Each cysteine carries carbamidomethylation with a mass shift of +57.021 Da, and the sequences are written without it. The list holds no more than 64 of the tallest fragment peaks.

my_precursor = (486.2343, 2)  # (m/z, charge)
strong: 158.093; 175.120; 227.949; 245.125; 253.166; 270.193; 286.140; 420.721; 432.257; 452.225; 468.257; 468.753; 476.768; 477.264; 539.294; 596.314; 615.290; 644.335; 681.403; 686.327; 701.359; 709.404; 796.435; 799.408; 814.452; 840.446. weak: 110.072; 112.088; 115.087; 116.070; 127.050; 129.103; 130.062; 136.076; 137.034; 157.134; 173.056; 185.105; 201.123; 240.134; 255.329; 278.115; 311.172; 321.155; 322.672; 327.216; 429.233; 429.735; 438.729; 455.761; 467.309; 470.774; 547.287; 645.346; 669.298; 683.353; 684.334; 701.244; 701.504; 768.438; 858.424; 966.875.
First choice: GDLAYNYR
Reliability: confident
Mods: none | Precursor error: +3.3 ppm | Bond coverage: 5 of 7
Peak annotations: 112.088 imm. R-NH3 | 136.076 imm. Y | 158.093 y1-NH3 | 173.056 b2 | 175.120 y1 | 286.140 b3 | 321.155 y2-NH3 | 452.225 y3 | 615.290 y4 | 669.298 y5-NH3 | 686.327 y5 | 799.408 y6

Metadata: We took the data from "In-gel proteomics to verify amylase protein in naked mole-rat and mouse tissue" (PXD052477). Organisms in this study: Mus musculus and Heterocephalus glaber. Proteins were subjected to digestion with trypsin. Spectra from Orbitrap Exploris 480, fragmentation method HCD.